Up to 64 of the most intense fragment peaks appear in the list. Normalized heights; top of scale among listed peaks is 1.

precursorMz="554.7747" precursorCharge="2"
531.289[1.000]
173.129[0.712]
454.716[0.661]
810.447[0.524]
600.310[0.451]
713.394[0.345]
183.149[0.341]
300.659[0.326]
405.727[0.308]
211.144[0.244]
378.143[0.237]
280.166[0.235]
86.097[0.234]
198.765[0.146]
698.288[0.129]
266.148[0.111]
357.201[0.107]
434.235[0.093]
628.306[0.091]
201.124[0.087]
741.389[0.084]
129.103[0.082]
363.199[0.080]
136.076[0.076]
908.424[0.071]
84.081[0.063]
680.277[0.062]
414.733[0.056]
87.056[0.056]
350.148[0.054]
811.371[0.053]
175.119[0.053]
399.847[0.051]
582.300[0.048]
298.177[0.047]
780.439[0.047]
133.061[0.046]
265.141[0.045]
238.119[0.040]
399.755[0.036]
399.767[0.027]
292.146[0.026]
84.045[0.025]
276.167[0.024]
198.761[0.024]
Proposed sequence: SLPLS[Phospho]PASTR
Chance of being right: 0.99
Monoisotopic mass: 1107.5325 Da; Error: +2.1 ppm; Backbone bonds with an ion: 8 of 9; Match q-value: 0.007; Protein match: Nuclear factor NF-kappa-B p105 subunit (NFKB1, P19838); Residues: 903-912; Organism: Homo sapiens; Residues whose order the peaks leave open: S1-L2
Assignments: 175.12 y(1)+, 276.17 y(2)+, 363.20 y(3)+, 434.24 y(4)+, 531.29 y(5)+, 266.15 y(5)++, 698.29 y(6)+, 811.37 y(7)+, 908.42 y(8)+, 454.72 y(8)++, 201.12 b(2)+, 298.18 b(3)+, 600.31 y(6)-H3PO4+, 680.28 y(6)-H2O+, 300.66 y(6)-H3PO4++, 713.39 y(7)-H3PO4+, 357.20 y(7)-H3PO4++, 810.45 y(8)-H3PO4+, 405.73 y(8)-H3PO4++, 280.17 b(3)-H2O+, 173.13 a(2)+, 183.15 int LP-CO, 211.14 int LP, 378.14 int PLS[Phospho], 86.10 imm. L/I

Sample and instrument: This sample is of Homo sapiens origin. Sample conditions: strain: U2OS; material: cells; genotype: stable HA-RelA expression; treatment: etoposide; dose: 50 µM; time: 30 min; medium: DMEM with 10% FBS; extract: anti-HA RelA immunoprecipitation, TiO2 phosphopeptide enrichment. Digestion of the proteins employed trypsin. Instrument used: Q Exactive HF. Fragmentation used: HCD.